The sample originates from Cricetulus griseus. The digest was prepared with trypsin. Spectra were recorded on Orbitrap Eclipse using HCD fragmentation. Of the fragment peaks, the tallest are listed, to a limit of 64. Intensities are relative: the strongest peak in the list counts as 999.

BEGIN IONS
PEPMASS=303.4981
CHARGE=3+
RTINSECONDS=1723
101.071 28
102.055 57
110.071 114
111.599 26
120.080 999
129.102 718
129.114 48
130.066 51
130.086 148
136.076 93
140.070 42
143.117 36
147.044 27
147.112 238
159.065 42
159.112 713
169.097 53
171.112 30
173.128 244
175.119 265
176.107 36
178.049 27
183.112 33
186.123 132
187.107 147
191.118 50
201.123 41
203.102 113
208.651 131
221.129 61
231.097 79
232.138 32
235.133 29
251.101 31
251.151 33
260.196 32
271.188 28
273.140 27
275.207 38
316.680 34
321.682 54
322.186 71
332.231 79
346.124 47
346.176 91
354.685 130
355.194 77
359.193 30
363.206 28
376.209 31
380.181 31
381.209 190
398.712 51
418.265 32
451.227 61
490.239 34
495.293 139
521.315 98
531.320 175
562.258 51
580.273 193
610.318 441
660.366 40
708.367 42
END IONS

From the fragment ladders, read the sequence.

The neutral mass calculated from the precursor m/z 303.4981 and charge 3+ is 907.472 Da.

Reading the y ions from the C-terminus, with water plus a proton (19.018) as the start:
y1 175.119: +156.101 = R
y2 322.186: +147.067 = F
y3 451.227: +129.041 = E
y4 580.273: +129.046 = E
y5 708.367: +128.094 = K
From the last y ion up to MH+: 200.11 = a gap (could be L/I + S, or T + V, in either order)

From these steps alone: [200.11]KEEFR.

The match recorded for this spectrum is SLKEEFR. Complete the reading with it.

200.11 Da is SL, whose residues add up to 200.116.
Calculated mass 907.476 Da; observed 907.472 Da.

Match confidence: secure, 98%
Ions assigned: 120.08 Imm-F, 175.12 y1, 173.13 a2, 580.27 y4, 354.69 y5^2, 346.18 y5-NH3^2, 322.19 y2, 451.23 y3, 102.06 Imm-E, 562.26 y4-H2O, 129.11 Imm-R, 708.37 y5, 201.12 b2, 183.11 b2-H2O